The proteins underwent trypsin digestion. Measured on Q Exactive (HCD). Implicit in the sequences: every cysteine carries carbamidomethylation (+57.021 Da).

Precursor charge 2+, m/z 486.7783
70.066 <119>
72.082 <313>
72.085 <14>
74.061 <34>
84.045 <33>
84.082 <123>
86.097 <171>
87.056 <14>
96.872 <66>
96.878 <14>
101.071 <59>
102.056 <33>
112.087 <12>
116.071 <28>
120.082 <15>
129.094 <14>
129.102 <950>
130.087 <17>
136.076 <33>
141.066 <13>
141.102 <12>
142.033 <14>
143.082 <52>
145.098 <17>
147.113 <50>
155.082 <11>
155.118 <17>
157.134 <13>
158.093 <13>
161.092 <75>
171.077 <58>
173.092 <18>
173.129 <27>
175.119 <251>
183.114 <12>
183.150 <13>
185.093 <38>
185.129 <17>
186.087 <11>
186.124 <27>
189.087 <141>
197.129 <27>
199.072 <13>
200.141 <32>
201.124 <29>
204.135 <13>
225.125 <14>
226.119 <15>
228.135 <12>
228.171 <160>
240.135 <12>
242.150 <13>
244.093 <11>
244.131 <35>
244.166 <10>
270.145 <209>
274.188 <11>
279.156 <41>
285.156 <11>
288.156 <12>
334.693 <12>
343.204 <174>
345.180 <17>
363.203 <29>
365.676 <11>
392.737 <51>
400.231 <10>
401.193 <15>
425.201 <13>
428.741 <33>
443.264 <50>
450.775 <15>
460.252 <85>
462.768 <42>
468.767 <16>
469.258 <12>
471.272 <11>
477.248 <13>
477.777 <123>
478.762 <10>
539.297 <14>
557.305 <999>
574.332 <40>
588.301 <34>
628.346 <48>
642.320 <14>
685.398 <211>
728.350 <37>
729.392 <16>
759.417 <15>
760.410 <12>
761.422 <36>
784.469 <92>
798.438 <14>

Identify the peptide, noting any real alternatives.
STVKPLGDR (0.99)

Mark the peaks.
imm(P) at 70.066, imm(V) at 72.082, imm(T) at 74.061, imm(K-17) at 84.082, imm(L/I) at 86.097, imm(R-17) at 112.087, y1-17 at 158.093, a2 at 161.092, b2-18 at 171.077, int(TV-28) at 173.129, y1 at 175.119, int(TV-18) at 183.114, b2 at 189.087, int(TV) at 201.124, int(VK) at 228.171, b3-18 at 270.145, y5^2 at 279.156, b3 at 288.156, y6-17^2 at 334.693, y6^2 at 343.204, y7^2 at 392.737, y8^2 at 443.264, y4 at 460.252, p-18^2 at 477.777, y5-18 at 539.297, y5 at 557.305, y6 at 685.398, y7 at 784.469, b8 at 798.438

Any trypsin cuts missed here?
No missed cleavages.

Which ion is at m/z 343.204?
m/z: 343.204 | Ion: y6^2 | Description: the last 6 residues (KPLGDR), charge 2+

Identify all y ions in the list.
y1, y4, y5, y6, y7 and y8.

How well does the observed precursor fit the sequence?
That is an error of +2.1 ppm, since the calculated m/z is 486.7773.